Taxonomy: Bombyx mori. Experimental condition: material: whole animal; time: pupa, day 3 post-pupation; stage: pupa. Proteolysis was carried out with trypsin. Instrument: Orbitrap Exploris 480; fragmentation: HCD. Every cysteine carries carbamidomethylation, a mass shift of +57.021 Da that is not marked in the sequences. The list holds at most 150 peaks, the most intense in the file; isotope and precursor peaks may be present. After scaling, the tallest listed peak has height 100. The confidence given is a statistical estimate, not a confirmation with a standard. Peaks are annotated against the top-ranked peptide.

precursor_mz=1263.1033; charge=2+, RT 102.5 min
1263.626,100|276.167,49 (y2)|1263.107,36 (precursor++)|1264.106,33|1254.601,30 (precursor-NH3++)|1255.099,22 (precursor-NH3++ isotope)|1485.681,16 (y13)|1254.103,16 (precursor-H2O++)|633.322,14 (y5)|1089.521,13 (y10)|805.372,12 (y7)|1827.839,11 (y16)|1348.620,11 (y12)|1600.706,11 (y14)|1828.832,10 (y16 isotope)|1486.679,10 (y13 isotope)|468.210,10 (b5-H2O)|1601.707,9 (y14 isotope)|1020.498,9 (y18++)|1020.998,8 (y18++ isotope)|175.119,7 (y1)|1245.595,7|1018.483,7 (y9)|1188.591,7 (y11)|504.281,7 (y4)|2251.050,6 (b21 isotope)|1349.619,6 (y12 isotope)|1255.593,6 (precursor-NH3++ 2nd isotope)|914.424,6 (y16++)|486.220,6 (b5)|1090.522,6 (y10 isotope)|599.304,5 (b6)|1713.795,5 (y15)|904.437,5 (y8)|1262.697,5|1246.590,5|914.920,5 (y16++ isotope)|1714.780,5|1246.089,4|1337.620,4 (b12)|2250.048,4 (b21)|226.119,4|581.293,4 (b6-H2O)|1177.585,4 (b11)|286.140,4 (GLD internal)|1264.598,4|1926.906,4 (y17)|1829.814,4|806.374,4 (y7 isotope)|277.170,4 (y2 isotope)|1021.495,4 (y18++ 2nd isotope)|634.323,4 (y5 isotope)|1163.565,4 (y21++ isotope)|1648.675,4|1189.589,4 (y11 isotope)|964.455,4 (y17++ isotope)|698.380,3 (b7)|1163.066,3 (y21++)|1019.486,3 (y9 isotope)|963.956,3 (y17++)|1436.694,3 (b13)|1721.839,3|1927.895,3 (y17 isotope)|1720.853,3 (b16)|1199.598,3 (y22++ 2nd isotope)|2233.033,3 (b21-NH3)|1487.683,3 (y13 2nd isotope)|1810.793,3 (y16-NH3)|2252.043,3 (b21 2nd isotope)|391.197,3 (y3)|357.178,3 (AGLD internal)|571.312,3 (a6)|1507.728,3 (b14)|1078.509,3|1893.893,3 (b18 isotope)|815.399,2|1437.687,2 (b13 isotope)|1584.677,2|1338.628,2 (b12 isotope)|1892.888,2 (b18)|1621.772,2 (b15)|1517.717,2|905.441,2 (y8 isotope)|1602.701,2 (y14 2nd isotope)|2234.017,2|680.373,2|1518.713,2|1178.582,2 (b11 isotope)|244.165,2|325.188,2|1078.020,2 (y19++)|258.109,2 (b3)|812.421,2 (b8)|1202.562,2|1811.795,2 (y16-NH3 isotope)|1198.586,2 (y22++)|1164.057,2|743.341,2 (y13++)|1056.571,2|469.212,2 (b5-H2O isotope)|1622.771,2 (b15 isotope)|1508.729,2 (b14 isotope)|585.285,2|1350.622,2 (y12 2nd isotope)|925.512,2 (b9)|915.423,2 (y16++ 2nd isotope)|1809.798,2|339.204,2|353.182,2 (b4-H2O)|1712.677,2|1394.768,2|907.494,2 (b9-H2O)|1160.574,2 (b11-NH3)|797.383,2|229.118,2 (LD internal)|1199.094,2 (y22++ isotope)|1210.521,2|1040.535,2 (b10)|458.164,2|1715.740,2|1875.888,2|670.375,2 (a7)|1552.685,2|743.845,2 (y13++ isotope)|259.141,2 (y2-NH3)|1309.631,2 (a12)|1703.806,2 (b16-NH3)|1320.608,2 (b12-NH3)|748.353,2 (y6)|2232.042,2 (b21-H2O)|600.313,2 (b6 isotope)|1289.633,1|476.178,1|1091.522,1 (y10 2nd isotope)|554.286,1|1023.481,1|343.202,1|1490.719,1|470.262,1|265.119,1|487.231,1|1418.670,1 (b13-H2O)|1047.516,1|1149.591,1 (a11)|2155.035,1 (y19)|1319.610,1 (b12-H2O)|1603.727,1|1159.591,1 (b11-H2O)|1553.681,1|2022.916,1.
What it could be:
1) EAGLDLVNLDHCVANVGDELDTR (almost certain)
PTMs: only the fixed ones | Chemical formula: C104H169N31O40S | Monoisotopic mass: 2524.1864 Da | Precursor error: +2.2 ppm | Share of listed intensity explained: 70% | Cleavages seen: 22 of 22 | Protein's organism: Bombyx mori